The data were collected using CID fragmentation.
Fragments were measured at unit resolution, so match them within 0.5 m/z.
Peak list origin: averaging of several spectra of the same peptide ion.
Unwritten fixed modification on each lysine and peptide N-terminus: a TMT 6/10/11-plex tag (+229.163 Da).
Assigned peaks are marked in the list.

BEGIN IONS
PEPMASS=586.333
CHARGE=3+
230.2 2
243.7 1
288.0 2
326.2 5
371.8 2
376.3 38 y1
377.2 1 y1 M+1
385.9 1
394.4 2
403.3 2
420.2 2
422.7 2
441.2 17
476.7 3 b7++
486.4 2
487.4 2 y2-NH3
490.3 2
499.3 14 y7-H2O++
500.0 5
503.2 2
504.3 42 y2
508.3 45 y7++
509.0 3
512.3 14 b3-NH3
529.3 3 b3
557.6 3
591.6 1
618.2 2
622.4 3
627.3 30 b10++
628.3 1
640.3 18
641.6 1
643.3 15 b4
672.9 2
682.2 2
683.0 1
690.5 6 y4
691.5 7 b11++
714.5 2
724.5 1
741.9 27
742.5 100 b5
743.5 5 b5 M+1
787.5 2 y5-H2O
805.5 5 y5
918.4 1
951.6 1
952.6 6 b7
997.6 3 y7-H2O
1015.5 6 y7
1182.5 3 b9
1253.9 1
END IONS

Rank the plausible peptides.
* ADLNVPLDDAQK [very high]

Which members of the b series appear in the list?
b3, b4, b5, b7, b9, b10 and b11.

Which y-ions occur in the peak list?
y1, y2, y4, y5 and y7.

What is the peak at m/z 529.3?
m/z 529.3 is b3: the first 3 residues (ADL), charge 1+.